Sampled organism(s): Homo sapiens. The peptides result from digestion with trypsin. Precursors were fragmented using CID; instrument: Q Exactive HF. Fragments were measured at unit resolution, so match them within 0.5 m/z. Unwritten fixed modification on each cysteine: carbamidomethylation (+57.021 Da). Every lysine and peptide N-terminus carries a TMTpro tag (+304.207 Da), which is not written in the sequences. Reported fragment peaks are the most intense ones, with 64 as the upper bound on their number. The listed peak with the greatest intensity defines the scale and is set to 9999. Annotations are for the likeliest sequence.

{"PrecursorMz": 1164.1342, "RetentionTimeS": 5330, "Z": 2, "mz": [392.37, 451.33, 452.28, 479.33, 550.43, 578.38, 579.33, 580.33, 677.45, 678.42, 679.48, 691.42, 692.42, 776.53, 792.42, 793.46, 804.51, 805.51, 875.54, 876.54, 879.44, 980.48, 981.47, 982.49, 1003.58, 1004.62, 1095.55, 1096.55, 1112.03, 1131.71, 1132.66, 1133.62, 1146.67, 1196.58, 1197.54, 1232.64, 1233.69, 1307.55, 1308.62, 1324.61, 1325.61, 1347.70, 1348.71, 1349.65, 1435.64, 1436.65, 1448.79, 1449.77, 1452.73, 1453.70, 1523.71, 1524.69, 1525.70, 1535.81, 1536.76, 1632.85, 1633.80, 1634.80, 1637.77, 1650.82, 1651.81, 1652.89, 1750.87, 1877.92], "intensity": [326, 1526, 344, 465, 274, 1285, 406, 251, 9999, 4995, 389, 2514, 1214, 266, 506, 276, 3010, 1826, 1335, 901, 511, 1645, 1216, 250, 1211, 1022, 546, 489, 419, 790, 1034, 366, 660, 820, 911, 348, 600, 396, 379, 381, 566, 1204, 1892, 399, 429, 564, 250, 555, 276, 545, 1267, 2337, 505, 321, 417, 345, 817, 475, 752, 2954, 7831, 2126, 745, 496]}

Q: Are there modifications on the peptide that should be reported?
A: No, nothing to report.

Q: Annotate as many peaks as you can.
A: y1 +K at 451.33; y2 +E at 580.33; y3 +P at 677.45; y4 +D at 792.42; y5 +S at 879.44; y6 +T at 980.48; y7 +D at 1095.55; y8 +T at 1196.58; y9 +Q at 1324.61; y10 +Q at 1452.73; y11 +A at 1523.71; b1 +S at 392.37; b2 +S at 479.33; b3 +V at 578.38; b4 +L at 691.42; b5 +I at 804.51; b6 +A at 875.54; b7 +Q at 1003.58; b8 +Q at 1131.71; b9 +T at 1232.64; b10 +D at 1347.70; b11 +T at 1448.79; b12 +S at 1535.81; b13 +D at 1650.82; y9-17 at 1307.55; y10-17 at 1435.64; b13-18 at 1632.85; b13-17 at 1633.80; a3 at 550.43; a5 at 776.53; y1+i at 452.28; b3+i at 579.33; y3+i at 678.42; b4+i at 692.42; y4+i at 793.46; b5+i at 805.51; b6+i at 876.54; y6+i at 981.47; y9-17+i at 1308.62; b13-17+i at 1634.80

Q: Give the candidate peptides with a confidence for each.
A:
1) SSVLIAQQTDTSDPEK - almost certain, 99%

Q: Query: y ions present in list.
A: y1, y2, y3, y4, y5, y6, y7, y8, y9, y10 and y11.

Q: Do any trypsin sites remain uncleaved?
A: Missed sites: 0.

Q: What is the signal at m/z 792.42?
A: At m/z 792.42: y4, corresponding to the last 4 residues (DPEK), charge 1+.